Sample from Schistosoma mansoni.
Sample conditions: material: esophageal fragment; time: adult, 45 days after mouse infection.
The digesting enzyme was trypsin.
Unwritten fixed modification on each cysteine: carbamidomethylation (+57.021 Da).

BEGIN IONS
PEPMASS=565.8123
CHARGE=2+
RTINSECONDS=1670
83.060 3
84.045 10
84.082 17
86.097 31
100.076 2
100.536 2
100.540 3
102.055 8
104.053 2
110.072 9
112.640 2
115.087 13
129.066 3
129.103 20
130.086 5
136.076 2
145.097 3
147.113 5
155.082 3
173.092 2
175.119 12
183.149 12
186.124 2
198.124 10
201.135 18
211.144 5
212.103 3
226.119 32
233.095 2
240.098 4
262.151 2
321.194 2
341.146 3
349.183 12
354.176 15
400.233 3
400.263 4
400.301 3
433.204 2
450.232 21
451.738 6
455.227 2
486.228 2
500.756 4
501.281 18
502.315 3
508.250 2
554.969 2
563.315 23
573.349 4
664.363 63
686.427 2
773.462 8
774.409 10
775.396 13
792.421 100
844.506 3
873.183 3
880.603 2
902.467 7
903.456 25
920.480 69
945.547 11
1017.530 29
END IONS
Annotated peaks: 792.421 is y7, 920.480 is y8, 664.363 is y6, 226.119 is internal PQ, 86.097 is imm. L/I, 1017.530 is y9, 903.456 is y8-NH3, 563.315 is y5, 450.232 is y4, 354.176 is internal PQQ, 775.396 is y7-NH3, 175.119 is y1, 349.183 is y3, 183.149 is a2, 774.409 is y7-H2O, 84.045 is imm. Q-NH3, 198.124 is internal PQ-CO, 902.467 is y8-H2O, 451.738 is y8-H2O²⁺, 211.144 is b2, 500.756 is y9-NH3²⁺, 455.227 is internal PQQT, 321.194 is b3-H2O, 433.204 is y4-NH3, 262.151 is y2
Putative peptide: LPQQTLTSSR (very strong, 99%)
Molecular formula: C47H83N15O17
Backbone bonds with an ion: 9 of 9
Protein: Rgpr-related (A0A3Q0KKE7)
Position in protein: 119-128
Stretches of unproven order: none